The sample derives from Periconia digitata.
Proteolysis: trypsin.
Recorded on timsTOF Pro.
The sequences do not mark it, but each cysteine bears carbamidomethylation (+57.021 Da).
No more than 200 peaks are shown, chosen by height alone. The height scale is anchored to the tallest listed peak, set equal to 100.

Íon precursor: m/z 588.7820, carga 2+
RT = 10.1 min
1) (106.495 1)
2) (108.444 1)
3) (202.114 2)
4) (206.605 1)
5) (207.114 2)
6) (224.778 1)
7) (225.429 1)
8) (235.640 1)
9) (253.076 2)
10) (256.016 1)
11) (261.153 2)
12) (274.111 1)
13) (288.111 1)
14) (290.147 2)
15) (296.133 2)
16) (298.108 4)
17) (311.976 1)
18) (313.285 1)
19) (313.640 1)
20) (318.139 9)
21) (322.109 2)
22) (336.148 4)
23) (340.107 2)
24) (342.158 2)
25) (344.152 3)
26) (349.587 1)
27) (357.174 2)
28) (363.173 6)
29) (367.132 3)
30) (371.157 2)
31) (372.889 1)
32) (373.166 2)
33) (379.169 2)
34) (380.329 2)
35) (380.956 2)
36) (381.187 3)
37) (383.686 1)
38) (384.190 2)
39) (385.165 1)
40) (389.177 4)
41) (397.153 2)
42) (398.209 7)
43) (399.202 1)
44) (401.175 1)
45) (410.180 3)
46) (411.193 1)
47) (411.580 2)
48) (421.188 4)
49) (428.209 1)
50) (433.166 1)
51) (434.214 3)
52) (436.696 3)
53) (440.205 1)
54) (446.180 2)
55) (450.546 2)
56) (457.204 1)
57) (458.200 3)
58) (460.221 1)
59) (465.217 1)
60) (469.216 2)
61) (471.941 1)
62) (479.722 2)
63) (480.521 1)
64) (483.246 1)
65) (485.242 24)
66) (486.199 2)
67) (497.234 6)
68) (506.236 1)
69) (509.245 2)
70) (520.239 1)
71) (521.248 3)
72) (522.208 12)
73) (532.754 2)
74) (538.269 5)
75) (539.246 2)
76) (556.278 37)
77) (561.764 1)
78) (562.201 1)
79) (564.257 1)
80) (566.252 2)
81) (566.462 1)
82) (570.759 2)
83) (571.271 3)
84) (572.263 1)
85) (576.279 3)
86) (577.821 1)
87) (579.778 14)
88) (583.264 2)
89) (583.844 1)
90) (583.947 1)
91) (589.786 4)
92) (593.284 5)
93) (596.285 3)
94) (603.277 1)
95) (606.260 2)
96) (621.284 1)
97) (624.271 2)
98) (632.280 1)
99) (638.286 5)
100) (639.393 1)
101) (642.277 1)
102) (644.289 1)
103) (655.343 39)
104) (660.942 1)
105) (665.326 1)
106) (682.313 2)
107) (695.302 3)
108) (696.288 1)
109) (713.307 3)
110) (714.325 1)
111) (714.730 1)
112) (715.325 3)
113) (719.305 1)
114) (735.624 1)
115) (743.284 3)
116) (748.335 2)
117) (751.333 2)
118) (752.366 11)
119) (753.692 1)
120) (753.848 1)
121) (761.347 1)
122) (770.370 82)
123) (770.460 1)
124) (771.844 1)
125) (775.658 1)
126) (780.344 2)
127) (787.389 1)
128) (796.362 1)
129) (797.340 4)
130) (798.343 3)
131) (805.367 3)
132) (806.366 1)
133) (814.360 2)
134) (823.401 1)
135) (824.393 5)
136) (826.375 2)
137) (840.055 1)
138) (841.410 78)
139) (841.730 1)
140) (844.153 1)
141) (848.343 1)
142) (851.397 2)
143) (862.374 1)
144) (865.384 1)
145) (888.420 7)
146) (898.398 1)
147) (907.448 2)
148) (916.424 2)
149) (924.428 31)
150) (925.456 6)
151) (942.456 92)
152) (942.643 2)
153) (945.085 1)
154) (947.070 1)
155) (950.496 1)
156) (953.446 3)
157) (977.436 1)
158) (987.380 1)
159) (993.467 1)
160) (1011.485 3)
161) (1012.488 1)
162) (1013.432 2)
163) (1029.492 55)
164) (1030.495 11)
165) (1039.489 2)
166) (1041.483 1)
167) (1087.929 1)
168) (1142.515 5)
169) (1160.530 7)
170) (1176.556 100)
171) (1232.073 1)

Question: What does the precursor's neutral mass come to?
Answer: It is 1175.549 Da, since (m/z − 1.00728) × 2 gives that value.

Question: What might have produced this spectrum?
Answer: FSTADVASHNK (confident)

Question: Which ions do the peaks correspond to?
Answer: a2 207.114, y2 261.153, int(ASH) 296.133, b3-H2O 318.139, b3 336.148, int(ADVA) 357.174, int(DVAS) 373.166, y3-NH3 381.187, b4-H2O 389.177, y3 398.209, y4 485.242, y10-H2O^2+ 506.236, b5 522.208, y5-H2O 538.269, y5-NH3 539.246, y5 556.278, prec-H2O^2+ 579.778, a6 593.284, b6-H2O 603.277, b6 621.284, y6 655.343, y7-H2O 752.366, b8-H2O 761.347, y7 770.370, y8-H2O 823.401, y8-NH3 824.393, y8 841.410, b9-H2O 898.398, y9 942.456, y10-H2O 1011.485, y10-H2O isotope 1012.488, b10-NH3 1013.432, y10 1029.492, y10 isotope 1030.495, prec 1176.556

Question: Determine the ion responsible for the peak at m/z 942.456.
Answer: The peak at m/z 942.456 is y9: the last 9 residues (TADVASHNK), charge 1+.

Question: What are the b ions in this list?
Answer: b3, b5 and b6.

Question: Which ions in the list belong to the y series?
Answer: y2, y3, y4, y5, y6, y7, y8, y9 and y10.